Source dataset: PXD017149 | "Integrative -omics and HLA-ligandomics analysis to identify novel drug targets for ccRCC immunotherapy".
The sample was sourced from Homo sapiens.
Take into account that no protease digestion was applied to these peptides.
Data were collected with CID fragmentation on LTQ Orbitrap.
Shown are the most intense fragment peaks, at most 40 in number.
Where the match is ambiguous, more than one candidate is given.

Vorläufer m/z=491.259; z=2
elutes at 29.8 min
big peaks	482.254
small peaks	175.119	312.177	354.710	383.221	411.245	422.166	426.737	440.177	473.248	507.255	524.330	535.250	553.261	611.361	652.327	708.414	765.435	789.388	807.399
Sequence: ESGPSIVHR
Confidence: high
PTMs: none | Calculated mass: 980.5039 Da | Share of listed intensity explained: 90% | Order not fixed by the main ion series: none
Fragment matches: {"y1": 175.119, "y2": 312.177, "y3": 411.245, "y4": 524.330, "y5": 611.361, "y6": 708.414, "y6^2+": 354.710, "y7": 765.435, "y7^2+": 383.221, "y8^2+": 426.737, "b8": 807.399, "b5-18": 440.177, "b6-18": 553.261, "b7-18": 652.327, "b8-18": 789.388, "precursor-18^2+": 482.254}